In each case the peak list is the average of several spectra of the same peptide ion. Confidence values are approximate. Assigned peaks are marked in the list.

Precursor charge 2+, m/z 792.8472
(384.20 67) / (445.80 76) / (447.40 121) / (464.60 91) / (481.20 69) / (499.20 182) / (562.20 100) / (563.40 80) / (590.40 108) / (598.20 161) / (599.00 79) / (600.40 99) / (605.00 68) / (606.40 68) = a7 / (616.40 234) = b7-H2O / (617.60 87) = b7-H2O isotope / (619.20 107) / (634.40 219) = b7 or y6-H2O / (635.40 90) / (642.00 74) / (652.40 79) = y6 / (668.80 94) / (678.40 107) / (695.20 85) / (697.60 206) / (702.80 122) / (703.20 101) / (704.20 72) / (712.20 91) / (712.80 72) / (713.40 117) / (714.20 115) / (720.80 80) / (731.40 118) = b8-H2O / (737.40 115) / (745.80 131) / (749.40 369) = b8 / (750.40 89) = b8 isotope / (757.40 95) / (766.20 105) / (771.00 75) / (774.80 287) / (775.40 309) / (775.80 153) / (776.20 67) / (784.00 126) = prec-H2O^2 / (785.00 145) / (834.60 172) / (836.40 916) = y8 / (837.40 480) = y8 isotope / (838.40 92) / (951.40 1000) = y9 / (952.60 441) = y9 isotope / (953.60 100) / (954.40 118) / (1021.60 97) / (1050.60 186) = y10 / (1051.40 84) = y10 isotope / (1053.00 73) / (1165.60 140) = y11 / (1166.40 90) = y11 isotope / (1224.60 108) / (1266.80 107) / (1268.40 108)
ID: GSSSTDVDPSSTTSEK
Certainty: 0.99
Competing matches: n/a
Mods: none | Elemental formula: C61H101N17O32 | Matched intensity: 47%

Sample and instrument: The sample comes from Danio rerio. Fragmentation used: CID. The fragment scans are low resolution (about ±0.5 m/z).